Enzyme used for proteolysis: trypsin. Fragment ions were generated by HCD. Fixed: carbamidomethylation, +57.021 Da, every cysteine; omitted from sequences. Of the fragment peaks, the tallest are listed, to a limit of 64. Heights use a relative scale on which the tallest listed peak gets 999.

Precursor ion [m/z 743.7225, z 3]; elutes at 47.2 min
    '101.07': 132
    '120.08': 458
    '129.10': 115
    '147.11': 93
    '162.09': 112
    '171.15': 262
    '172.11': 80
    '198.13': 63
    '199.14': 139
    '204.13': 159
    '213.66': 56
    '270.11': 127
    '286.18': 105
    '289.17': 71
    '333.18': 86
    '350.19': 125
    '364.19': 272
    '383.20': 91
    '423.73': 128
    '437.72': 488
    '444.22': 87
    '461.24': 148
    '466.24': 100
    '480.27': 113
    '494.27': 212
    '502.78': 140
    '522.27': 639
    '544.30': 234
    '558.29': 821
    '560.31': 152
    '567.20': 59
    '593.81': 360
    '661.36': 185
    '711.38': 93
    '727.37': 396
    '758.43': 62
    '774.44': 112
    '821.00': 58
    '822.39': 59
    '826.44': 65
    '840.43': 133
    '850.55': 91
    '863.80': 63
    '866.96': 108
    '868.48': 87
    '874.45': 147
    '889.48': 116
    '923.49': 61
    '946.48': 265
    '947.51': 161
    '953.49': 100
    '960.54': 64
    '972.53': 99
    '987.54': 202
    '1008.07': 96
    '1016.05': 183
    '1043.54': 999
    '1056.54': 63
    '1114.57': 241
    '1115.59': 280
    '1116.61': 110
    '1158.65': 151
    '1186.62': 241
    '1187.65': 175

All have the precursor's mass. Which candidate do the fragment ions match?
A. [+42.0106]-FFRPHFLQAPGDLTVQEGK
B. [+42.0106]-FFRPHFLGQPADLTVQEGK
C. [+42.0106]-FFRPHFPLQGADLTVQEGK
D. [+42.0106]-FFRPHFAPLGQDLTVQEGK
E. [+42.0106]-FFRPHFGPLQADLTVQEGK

[+42.0106]-FFRPHFLQAPGDLTVQEGK, choice A. A count of matched b and y ions gives 20 for A, 12 for B, 11 for C, 11 for D and 12 for E.

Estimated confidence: firm
Peak assignments:
147.11,y1
204.13,y2
333.18,y3
461.24,y4
560.31,y5
661.36,y6
774.44,y7
946.48,y9
1043.54,y10
522.27,y10²⁺
1114.57,y11
727.37,b5
364.19,b5²⁺
874.45,b6
437.72,b6²⁺
494.27,b7²⁺
1115.59,b8
558.29,b8²⁺
1186.62,b9
593.81,b9²⁺
129.10,y1-H2O
444.22,y4-NH3
826.44,b14-H2O²⁺
162.09,a1
270.11,int PGD
383.20,int PGDL
101.07,Q immonium
120.08,F immonium